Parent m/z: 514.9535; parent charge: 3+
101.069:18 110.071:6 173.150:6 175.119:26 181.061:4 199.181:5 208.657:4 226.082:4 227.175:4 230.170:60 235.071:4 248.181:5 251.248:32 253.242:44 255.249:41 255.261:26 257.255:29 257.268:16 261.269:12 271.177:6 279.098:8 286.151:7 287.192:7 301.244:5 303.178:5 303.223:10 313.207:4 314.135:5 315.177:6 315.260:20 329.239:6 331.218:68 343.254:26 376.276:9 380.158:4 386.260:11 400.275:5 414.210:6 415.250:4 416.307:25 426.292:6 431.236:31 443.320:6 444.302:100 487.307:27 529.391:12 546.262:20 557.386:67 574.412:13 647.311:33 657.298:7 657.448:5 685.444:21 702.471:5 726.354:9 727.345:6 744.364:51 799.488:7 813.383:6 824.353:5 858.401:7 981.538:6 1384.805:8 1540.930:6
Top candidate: [+229.1629]-TIIQNPTDQQR
Confidence: 0.99
Also possible: none close
Modifications: a TMT 6/10/11-plex tag on the N-terminus
Elemental formula: C62[13C]4H112N19[15N]O22
Precursor error: +1.4 ppm
Share of listed intensity explained: 58%
Bond coverage: 10 of 10
Neutral mass: 1541.839 Da
Order not fixed by the main ion series: none
Peak annotations:
- Imm-Q, 101.069
- y1, 175.119
- II-CO internal, 199.181
- II internal, 227.175
- tag ion, 230.170
- y2-NH3, 286.151
- y2, 303.178
- a1, 303.223
- PTD internal, 314.135
- b1, 331.218
- y3-NH3, 414.210
- a2, 416.307
- b2-H2O, 426.292
- y3, 431.236
- b2, 444.302
- a3, 529.391
- y4, 546.262
- b3, 557.386
- y5, 647.311
- a4, 657.448
- b4, 685.444
- y6-H2O, 726.354
- y6, 744.364
- b5, 799.488
- y7, 858.401

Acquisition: The sample comes from Cyprinodon variegatus. Sample details: run type: fraction series; material: liver; sex: male; TMT mix: 5 ethinyl estradiol 100 ng/L pools and 5 solvent control (DMSO) pools; time: 7 days exposure. Digestion: trypsin. The peptides were measured on LTQ Orbitrap Elite.